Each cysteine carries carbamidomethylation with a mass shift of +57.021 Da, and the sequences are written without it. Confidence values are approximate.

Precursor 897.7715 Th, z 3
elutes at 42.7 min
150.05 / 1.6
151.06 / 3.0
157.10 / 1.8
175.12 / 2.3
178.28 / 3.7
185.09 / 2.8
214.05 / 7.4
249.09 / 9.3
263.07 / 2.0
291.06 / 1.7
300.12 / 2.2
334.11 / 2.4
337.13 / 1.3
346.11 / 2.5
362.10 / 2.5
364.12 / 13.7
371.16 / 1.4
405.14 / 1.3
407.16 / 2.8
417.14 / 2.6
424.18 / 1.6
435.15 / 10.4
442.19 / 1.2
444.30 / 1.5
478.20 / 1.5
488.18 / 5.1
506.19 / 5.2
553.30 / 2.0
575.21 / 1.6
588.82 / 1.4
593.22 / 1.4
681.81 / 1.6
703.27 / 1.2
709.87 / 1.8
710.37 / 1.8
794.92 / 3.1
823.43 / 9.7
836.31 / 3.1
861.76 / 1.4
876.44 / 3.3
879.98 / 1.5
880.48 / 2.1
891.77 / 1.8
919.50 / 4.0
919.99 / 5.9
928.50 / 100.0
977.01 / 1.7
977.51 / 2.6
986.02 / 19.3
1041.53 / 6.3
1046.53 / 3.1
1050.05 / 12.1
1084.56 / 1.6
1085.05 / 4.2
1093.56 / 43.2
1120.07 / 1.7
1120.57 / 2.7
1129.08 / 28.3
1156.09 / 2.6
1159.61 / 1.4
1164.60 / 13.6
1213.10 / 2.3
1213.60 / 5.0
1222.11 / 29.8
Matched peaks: y(1) +R (175.12) | y(3) +IR (444.30) | y(10)²⁺ (553.30) | y(11)²⁺ +A (588.82) | y(13)²⁺ +NQ (709.87) | y(15)²⁺ +GL (794.92) | y(16)²⁺ +G (823.43) | y(17)²⁺ +I (879.98) | y(18)²⁺ +P (928.50) | y(19)²⁺ +D (986.02) | y(20)²⁺ +Q (1050.05) | y(21)²⁺ +S (1093.56) | y(22)²⁺ +A (1129.08) | y(23)²⁺ +A (1164.60) | y(24)²⁺ +D (1222.11) | b(2) +TM[Oxidation] (249.09) | b(3) +D (364.12) | b(4) +A (435.15) | b(5) +A (506.19) | b(6) +S (593.22) | b(8) +QD (836.31) | y(11)-NH3 (1159.61) | y(18)-H2O²⁺ (919.50) | y(18)-NH3²⁺ (919.99) | y(19)-H2O²⁺ (977.01) | y(19)-NH3²⁺ (977.51) | y(20)-NH3²⁺ (1041.53) | y(21)-H2O²⁺ (1084.56) | y(21)-NH3²⁺ (1085.05) | y(22)-H2O²⁺ (1120.07) | y(22)-NH3²⁺ (1120.57) | y(23)-NH3²⁺ (1156.09) | y(24)-H2O²⁺ (1213.10) | y(24)-NH3²⁺ (1213.60) | b(2)-CH4SO (185.09) | b(3)-CH4SO (300.12) | b(3)-H2O (346.11) | b(4)-CH4SO (371.16) | b(4)-H2O (417.14) | b(5)-CH4SO (442.19) | b(5)-H2O (488.18) | b(6)-H2O (575.21) | b(7)-H2O (703.27) | a(4) (407.16) | a(5) (478.20) | parent-CH4SO³⁺ (876.44) | parent-H2O³⁺ (891.77) | internal-M[Oxidation]D (263.07) | internal-M[Oxidation]DA (334.11) | internal-M[Oxidation]DAA (405.14) | y(13)²⁺+i (710.37) | y(17)²⁺+i (880.48)
Hits:
1. TM[Oxidation]DAASQDPIGGLNQASGTSLSEIRR, 0.99
Modified residues: oxidation on M2
Molecular formula: C108H183N35O43S
Mass error: -0.1 ppm
Explained intensity: 93%
Cleavages seen: 15 of 25
Precursor neutral mass: 2690.293 Da
Order not shown by the fragments: T1-M2, G12-L13, N14-Q15, S17-E23, I24-R25

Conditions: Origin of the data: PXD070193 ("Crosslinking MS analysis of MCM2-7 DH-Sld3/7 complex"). Sampled organism(s): Saccharomyces cerevisiae. Sample details: run type: fraction series; material: purified MCM2-7 double hexamer-Sld3/Sld7 protein complex; treatment: BS3 crosslinking; dose: 5 mM BS3; extract: tryptic peptides, size exclusion enriched crosslinked peptides; fraction: SEC fraction 8. Protein cleavage by trypsin. Mass spectrometer used: Orbitrap Fusion Lumos.